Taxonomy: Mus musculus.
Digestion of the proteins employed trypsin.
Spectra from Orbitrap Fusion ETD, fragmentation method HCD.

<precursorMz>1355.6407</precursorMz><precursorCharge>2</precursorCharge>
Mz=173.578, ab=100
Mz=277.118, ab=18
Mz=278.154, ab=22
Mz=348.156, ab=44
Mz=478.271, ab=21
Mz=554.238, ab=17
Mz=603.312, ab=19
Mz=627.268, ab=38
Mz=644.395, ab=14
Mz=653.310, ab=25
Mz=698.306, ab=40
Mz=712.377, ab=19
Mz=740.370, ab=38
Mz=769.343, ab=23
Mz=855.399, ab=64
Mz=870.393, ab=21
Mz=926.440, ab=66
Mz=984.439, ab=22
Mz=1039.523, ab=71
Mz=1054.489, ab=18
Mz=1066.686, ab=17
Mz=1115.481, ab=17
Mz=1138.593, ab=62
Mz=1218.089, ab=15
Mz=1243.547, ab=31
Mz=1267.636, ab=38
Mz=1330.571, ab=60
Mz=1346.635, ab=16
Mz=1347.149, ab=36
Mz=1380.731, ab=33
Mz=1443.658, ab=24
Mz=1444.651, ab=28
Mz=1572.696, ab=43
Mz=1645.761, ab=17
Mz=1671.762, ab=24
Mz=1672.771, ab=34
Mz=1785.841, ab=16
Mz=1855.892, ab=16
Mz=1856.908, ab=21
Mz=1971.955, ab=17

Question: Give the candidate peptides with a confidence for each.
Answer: FEALAAHDALVELSGAMNTAAC[+45.9877]SLMK (confident)

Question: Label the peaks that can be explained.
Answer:
1039.523 → b10
926.440 → b9
855.399 → b8
1138.593 → b11
1330.571 → y13
348.156 → b3
1572.696 → y15
698.306 → y6
1267.636 → b12
740.370 → b7
627.268 → y5
1672.771 → y16 iso1
1380.731 → b13
1243.547 → y12
1444.651 → y14 iso1
1443.658 → y14
1671.762 → y16
769.343 → y7
984.439 → y9
278.154 → y2
870.393 → y8
478.271 → y4
1856.908 → y18 iso1
712.377 → a7
603.312 → b6
1054.489 → y20²⁺
277.118 → b2
1115.481 → y10
1855.892 → y18
1346.635 → p-H2O²⁺
Likely interfering peptide: AVMDHVSDSFLETNVPLLVLIEAAK (2+, m/z 1356.22): b5 554.238, b6 653.310, y10 1066.686, b15 1645.761